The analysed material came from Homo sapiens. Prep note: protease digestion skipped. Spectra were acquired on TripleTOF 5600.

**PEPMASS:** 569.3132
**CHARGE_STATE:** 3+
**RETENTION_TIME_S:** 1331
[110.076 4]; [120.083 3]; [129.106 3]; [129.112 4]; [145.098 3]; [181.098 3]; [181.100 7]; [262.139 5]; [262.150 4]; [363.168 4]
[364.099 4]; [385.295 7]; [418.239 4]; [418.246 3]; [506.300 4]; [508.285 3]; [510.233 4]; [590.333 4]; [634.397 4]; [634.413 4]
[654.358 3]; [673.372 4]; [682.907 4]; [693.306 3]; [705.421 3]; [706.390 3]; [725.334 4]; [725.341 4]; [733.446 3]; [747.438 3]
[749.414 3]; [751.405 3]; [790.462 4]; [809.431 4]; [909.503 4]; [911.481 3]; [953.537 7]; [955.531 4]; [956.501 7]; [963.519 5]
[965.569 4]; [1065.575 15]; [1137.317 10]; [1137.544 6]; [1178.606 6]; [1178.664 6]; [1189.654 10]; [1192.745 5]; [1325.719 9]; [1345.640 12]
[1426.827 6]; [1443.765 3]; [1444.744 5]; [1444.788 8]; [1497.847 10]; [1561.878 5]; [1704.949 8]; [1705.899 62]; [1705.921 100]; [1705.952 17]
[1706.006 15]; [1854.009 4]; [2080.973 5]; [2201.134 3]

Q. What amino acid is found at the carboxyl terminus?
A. Aspartate [D].

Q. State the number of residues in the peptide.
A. 16 residues.

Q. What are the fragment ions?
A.
262.139,y2
418.239,y4
654.358,y6
751.405,y7
1065.575,y10
1178.664,y11
1325.719,y12
1426.827,y13
1497.847,y14
749.414,y14^2
955.531,b9
1189.654,b11
673.372,b13^2
1444.788,b14
363.168,b4-H2O
510.233,b5-H2O
181.098,a2
1705.921,precursor
120.083,Imm-F
129.112,Imm-R

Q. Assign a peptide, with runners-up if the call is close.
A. (pyro)-QPATFLARSPHVGVKD - 0.99

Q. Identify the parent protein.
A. Progranulin (GRN, P28799), residues 503 to 518.

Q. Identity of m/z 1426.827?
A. m/z: 1426.827 | Ion: y13 | Description: the last 13 residues (TFLARSPHVGVKD), charge 1+